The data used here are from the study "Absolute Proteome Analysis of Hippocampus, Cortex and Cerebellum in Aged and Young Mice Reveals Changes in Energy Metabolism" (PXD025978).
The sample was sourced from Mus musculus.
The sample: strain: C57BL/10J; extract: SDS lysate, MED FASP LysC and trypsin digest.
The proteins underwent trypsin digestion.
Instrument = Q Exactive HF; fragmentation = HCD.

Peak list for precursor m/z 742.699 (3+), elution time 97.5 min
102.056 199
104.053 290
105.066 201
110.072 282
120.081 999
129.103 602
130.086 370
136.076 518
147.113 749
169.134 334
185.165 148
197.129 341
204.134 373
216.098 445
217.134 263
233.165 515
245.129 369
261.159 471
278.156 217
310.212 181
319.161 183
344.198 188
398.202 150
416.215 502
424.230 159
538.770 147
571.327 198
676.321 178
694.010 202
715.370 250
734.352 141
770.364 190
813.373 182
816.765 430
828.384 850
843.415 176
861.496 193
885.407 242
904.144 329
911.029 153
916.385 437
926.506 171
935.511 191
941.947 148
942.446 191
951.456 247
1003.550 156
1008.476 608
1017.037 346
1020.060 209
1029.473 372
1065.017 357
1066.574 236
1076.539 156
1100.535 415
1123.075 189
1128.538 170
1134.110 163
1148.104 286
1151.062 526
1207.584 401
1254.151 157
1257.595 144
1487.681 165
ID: FPVLNPATEEVICHVEEGDK, almost certain, 99%
Molecular formula: C98H152N24O33S | Calculated monoisotopic mass: 2225.0674 Da | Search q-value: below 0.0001 | Measured neutral mass: 2225.075 Da | Residues the ladder does not order: F1-P2, P6-A7, T8-E9, V15-E17, G18-D19
Identified fragments: 147.113 y1, 319.161 y3, 676.321 y6, 813.373 y7, 916.385 y8, 1029.473 y9, 1128.538 y10, 1257.595 y11, 1487.681 y13, 828.384 y15++, 885.407 y16++, 941.947 y17++, 245.129 b2, 344.198 b3, 571.327 b5, 129.103 y1-H2O, 130.086 y1-NH3, 217.134 a2, 310.212 internal PVL, 102.056 E immonium, 110.072 H immonium, 120.081 F immonium, 942.446 y17++ iso1